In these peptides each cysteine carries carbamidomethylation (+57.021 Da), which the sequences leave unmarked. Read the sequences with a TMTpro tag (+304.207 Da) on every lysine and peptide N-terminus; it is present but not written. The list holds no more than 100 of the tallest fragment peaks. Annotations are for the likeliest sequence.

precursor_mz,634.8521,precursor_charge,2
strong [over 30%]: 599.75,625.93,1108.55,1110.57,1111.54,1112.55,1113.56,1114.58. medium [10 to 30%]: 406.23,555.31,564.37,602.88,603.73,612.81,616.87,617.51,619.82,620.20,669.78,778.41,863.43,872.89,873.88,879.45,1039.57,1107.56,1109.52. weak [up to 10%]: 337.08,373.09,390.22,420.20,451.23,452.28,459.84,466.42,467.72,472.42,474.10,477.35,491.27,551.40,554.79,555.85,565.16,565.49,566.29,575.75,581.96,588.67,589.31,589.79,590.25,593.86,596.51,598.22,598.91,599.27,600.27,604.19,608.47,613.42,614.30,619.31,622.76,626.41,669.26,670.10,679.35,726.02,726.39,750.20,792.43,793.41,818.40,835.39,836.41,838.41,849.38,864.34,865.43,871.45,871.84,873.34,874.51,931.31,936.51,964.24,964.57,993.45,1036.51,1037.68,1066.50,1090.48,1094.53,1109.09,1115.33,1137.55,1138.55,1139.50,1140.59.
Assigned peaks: 625.93 p-H2O++, 778.41 b4+, 863.43 y8+, 879.45 b5+, 406.23 b1+, 1094.53 b8+, 679.35 b3+, 491.27 y5+, 936.51 b6+, 993.45 b7+, 390.22 y4+, 864.34 y8+ iso1
Assignment: TCLVTGGTR [good]
Mods: only the fixed ones; Calculated mass: 1267.6879 Da; Precursor error: +1.4 ppm; Share of listed intensity explained: 14%; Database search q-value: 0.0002; From protein: 3-oxoacyl-[acyl-carrier protein] reductase (KY5_0707, A0A291Q2K7); Precursor neutral mass: 1267.690 Da; Residues whose order the peaks leave open: C2-L3

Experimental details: Sample from Streptomyces formicae. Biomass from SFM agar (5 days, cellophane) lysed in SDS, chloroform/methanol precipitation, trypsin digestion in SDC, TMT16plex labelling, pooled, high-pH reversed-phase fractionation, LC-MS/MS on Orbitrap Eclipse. Conditions of this sample: material: whole-cell biomass; medium: SFM agar; time: 5 days growth. Digestion of the proteins employed trypsin. Spectra were recorded on Orbitrap Eclipse using CID fragmentation. The fragment scans are low resolution (about ±0.5 m/z).